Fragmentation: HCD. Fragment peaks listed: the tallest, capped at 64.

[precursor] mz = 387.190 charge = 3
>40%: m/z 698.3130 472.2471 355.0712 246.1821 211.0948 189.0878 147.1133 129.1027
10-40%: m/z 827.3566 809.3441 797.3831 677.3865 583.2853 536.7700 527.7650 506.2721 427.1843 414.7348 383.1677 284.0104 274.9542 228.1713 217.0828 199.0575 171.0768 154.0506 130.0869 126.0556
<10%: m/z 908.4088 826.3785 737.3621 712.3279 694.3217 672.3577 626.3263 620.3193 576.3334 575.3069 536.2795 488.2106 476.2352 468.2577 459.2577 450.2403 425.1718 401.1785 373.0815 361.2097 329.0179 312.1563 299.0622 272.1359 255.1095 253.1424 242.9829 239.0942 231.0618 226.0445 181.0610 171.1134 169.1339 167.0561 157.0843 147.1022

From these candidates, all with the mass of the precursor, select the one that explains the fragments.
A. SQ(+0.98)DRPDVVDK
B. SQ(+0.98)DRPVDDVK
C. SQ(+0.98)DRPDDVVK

Answer: B

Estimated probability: 90%
Peaks accounted for:
- 129.1027: y1-H2O
- 130.0869: y1-NH3
- 147.1133: y1
- 189.0878: a2
- 217.0828: b2
- 228.1713: y2-H2O
- 246.1821: y2
- 312.1563: int(PVD)
- 361.2097: y3
- 401.1785: int(Q(+0.98)DR)
- 414.7348: y7(2+)
- 427.1843: int(PVDD)
- 468.2577: int(DRPV)
- 472.2471: y8(2+)
- 476.2352: y4
- 488.2106: b4
- 527.7650: y9-H2O(2+)
- 536.7700: y9(2+)
- 575.3069: y5
- 672.3577: y6